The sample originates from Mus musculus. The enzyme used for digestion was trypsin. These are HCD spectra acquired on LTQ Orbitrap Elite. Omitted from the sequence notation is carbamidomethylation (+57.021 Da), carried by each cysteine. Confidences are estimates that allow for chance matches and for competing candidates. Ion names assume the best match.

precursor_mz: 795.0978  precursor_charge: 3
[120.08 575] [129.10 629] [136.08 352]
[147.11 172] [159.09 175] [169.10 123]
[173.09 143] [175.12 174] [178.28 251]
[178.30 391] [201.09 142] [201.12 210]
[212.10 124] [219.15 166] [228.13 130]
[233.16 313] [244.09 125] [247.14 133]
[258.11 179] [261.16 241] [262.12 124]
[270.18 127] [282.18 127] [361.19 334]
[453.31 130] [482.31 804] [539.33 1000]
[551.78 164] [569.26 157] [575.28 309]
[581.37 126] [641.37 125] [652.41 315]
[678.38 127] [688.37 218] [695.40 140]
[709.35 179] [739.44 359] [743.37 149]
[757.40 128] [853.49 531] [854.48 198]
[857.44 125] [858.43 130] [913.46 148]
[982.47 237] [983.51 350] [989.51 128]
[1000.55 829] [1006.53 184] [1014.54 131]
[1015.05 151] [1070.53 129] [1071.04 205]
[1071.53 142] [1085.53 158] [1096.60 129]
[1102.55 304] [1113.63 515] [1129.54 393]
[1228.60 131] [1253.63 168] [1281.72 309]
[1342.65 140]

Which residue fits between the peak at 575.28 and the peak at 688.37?
The match is leucine or isoleucine (L/I): gap 113.09, residue mass 113.08.

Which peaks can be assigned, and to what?
175.12 -> y1 +R | 482.31 -> y4 +PPL | 539.33 -> y5 +G | 652.41 -> y6 +L | 739.44 -> y7 +S | 853.49 -> y8 +N | 1000.55 -> y9 +F | 1113.63 -> y10 +L | 1281.72 -> y12 +PA | 641.37 -> y12++ | 757.40 -> y21+++ | 261.16 -> b2 +LF | 575.28 -> b5 +ENA | 688.37 -> b6 +L | 1102.55 -> b10 | 1096.60 -> y10-NH3 | 857.44 -> b8-NH3 | 1085.53 -> b10-NH3 | 1253.63 -> b12-NH3 | 233.16 -> a2 | 169.10 -> int(PA) | 201.12 -> int(LS) | 212.10 -> int(NP) | 244.09 -> int(EN) | 262.12 -> int(FN) | 282.18 -> int(PAL) | 120.08 -> imm F | 858.43 -> b8-NH3 13C

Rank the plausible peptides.
LFENALSVNNPALFNSLGPPLR
Assignment confidence: firm, 99%